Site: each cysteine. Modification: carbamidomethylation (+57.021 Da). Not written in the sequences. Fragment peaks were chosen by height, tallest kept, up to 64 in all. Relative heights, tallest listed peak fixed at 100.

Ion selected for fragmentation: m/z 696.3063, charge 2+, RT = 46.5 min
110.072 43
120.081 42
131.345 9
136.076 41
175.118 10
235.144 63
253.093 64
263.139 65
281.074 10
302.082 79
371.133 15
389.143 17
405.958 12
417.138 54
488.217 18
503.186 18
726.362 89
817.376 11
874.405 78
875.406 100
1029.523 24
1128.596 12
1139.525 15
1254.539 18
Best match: HDSYYPPPEMR
Estimated confidence: 99%
Modifications: none | Formula: C62H86N16O19S | Theoretical neutral mass: 1390.5976 Da | Share of listed intensity explained: 33% | Bond coverage: 5 of 10 | Precursor neutral mass: 1390.598 Da
Identified fragments: 110.072 = imm(H) | 136.076 = imm(Y) | 175.118 = y1 | 253.093 = b2 | 503.186 = b4 | 726.362 = y6 | 1139.525 = y9 | 1254.539 = y10

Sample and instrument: This sample is of Arabidopsis thaliana origin. Recorded for this sample: strain: Columbia-0; genotype: wild type. The enzyme used for digestion was trypsin. Peptides were fragmented with HCD and the spectra were recorded on Q Exactive HF.